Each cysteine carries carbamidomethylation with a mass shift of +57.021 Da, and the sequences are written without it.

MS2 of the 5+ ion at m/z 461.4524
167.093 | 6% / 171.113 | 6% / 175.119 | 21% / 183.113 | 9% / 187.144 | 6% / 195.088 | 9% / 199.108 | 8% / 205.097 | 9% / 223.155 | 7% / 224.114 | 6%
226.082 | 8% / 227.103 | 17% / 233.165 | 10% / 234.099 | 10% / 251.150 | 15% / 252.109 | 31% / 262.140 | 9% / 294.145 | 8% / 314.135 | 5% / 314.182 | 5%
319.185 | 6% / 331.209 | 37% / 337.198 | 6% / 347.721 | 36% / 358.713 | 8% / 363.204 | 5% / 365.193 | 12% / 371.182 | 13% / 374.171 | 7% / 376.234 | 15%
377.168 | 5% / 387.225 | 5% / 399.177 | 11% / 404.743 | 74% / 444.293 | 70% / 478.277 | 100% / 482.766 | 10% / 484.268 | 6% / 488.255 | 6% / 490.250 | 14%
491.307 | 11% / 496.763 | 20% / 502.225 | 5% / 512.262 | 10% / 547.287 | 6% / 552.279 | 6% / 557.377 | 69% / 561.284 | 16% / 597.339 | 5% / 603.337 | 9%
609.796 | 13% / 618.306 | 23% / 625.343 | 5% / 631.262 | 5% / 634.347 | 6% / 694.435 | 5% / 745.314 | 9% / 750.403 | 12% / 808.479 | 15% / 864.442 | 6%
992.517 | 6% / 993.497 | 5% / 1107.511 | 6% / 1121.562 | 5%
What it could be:
* KSFKPEFGAENIFGGHLLGVR (0.99)
Formula: C107H163N29O28
Theoretical neutral mass: 2302.2222 Da
Precursor mass error: +1.5 ppm
Share of listed intensity explained: 74%
Bond coverage: 12 of 20
Taxon: Nematostella vectensis
Measured neutral mass: 2302.226 Da
Order not shown by the fragments: K1-F3, K4-A9, G19-V20
Matched peaks: y1 (175.119); y3 (331.209); y4 (444.293); y5 (557.377); y6 (694.435); y6^2+ (347.721); y7^2+ (376.234); y8 (808.479); y8^2+ (404.743); y9^2+ (478.277); y9^3+ (319.185); b3 (363.204); b9 (992.517); b9^2+ (496.763); b10 (1121.562); b10^2+ (561.284); b11^2+ (618.306); y3-17 (314.182); b2-17 (199.108); b9-17^2+ (488.255); b10-18^2+ (552.279); b11-17^2+ (609.796); internal GH-28 (167.093); internal LG (171.113); internal GH (195.088); internal FG (205.097); internal HL-28 (223.155); internal PE (227.103); internal HL (251.150); internal GGH (252.109); internal GGHL (365.193); internal PEF (374.171); internal FGGH (399.177)

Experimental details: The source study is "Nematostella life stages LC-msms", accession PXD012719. Taxon: Nematostella vectensis. Enzymatic digestion was performed using trypsin. Fragmentation: HCD; instrument: Q Exactive.